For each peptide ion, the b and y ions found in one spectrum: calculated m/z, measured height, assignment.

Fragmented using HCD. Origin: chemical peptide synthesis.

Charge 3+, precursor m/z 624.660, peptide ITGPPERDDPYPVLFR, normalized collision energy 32
175.119 8 y1
215.139 18 b2
316.200 18 y5^2
322.187 3 y2
435.271 10 y3
491.235 1 b9^2
539.762 2 b10^2
631.393 61 y5
639.336 3 y10^2
752.383 20 y12^2
794.456 3 y6
800.910 18 y13^2
829.420 100 y14^2
879.944 54 y15^2
891.509 48 y7
981.464 11 b9
1006.536 3 y8
1078.516 2 b10
1121.563 1 y9
1241.580 4 b11

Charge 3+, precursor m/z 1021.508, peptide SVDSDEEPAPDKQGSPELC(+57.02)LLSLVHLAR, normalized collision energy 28
175.119 19 y1
187.108 25 b2
246.156 21 y2
248.653 2 y4^2
298.187 1 y5^2
302.135 22 b3
354.729 2 y6^2
359.240 21 y3
389.167 8 b4
398.245 14 y7^2
454.787 13 y8^2
496.299 67 y4
504.194 16 b5
511.329 7 y9^2
591.345 15 y10^2
595.367 51 y5
633.236 21 b6
647.887 16 y11^2
708.452 32 y6
728.315 1 b14^2
760.935 73 y13^2
762.279 33 b7
771.831 6 b15^2
795.484 100 y7
804.451 5 y14^2
820.358 2 b16^2
832.961 7 y15^2
859.332 4 b8
884.879 9 b17^2
896.991 3 y16^2
908.568 62 y8
930.369 15 b9
941.421 9 b18^2
961.038 11 y17^2
1067.078 47 y19^2
1077.978 9 b20^2
1102.596 5 y20^2
1134.521 5 b21^2
1151.123 99 y21^2
1178.036 2 b22^2
1181.682 34 y10
1215.644 10 y22^2
1234.578 2 b23^2
1280.165 7 y23^2
1294.766 12 y11
1337.679 5 y24^2
1352.642 4 b25^2
1381.195 4 y25^2
1398.602 4 b13
1409.184 3 b26^2
1423.809 3 y12
1438.708 11 y26^2
1444.703 2 b27^2
1455.623 2 b14
1520.862 15 y13
1542.655 15 b15
1664.915 3 y15
1768.751 2 b17
1881.835 2 b18

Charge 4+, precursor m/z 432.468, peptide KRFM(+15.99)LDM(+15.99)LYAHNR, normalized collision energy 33
143.105 1 b2^2
175.119 44 y1
213.614 35 y3^2
216.640 1 b3^2
249.133 16 y4^2
285.203 2 b2
289.162 38 y2
290.157 6 b4^2
318.823 1 b7^3
330.664 20 y5^2
346.699 2 b5^2
387.206 12 y6^2
404.213 29 b6^2
426.221 75 y3
460.724 6 y7^2
477.730 18 b7^2
497.258 100 y4
518.237 8 y8^2
534.272 9 b8^2
574.779 3 y9^2
579.307 4 b4
660.321 42 y5
692.391 3 b5
773.405 7 y6
807.418 3 b6
954.454 2 b7

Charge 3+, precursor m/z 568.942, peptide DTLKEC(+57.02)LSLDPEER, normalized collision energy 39
175.119 16 y1
217.082 8 b2
265.632 12 y4^2
304.162 29 y2
323.146 1 y5^2
330.166 1 b3
374.171 1 b6^2
433.204 10 y3
458.261 2 b4
474.229 1 b8^2
530.257 100 y4
587.304 5 b5
645.284 11 y5
747.334 10 b6
758.368 6 y6
845.400 7 y7
860.418 1 b7
947.450 1 b8
958.484 1 y8
1118.515 1 y9
1247.557 1 y10

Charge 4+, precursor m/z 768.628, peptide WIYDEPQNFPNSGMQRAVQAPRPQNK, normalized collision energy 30
147.113 1 y1
300.171 23 b2
463.234 3 b3
486.267 1 y4
578.261 4 b4
626.995 16 y17^3
632.865 1 y11^2
676.018 4 y18^3
696.895 2 y12^2
707.304 7 b5
714.032 1 y19^3
739.421 3 y6
756.719 1 y20^3
789.070 61 y21^3
790.926 4 y14^2
810.458 2 y7
832.084 1 y22^3
834.442 7 y15^2
870.426 1 y23^3
891.463 9 y16^2
924.781 5 y24^3
938.517 3 y8
939.989 100 y17^2
1013.524 19 y18^2
1046.458 2 b8
1070.545 24 y19^2
1108.622 1 y10
1134.574 6 y20^2
1183.101 9 y21^2
1247.622 1 y22^2
1305.135 1 y23^2

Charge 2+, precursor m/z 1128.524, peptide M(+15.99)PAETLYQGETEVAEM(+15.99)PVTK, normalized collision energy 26
245.095 22 b2
316.133 24 b3
444.282 93 y4
445.175 26 b4
546.223 28 b5
591.317 23 y5
659.307 22 b6
791.397 26 y7
822.370 17 b7
890.465 24 y8
1120.555 29 y10
1306.620 85 y12
1434.678 56 y13
1597.741 100 y14
1811.873 26 y16

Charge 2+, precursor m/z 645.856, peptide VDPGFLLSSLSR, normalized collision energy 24
175.119 1 y1
215.103 3 b2
262.151 1 y2
312.155 1 b3
369.177 1 b4
375.235 1 y3
388.237 1 y7^2
461.771 1 y8^2
462.267 2 y4
516.245 3 b5
538.809 100 y10^2
549.299 7 y5
596.322 4 y11^2
629.329 3 b6
662.383 7 y6
742.413 2 b7
775.467 7 y7
829.445 1 b8
916.477 1 b9
922.536 2 y8
979.557 2 y9
1076.610 5 y10
1191.637 1 y11

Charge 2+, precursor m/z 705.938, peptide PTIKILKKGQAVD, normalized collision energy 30
199.108 32 b2
312.192 16 b3
440.287 29 b4
553.371 22 b5
589.885 37 b11^2
606.887 21 y11^2
617.325 21 y6
639.419 100 b12^2
666.455 23 b6
745.420 20 y7
858.504 41 y8
971.588 27 y9
1099.683 13 y10

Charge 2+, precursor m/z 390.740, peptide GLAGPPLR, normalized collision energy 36
171.113 59 b2
175.119 39 y1
241.658 25 y4^2
242.150 5 b3
288.203 4 y2
385.256 53 y3
482.309 44 y4
539.330 63 y5
610.367 100 y6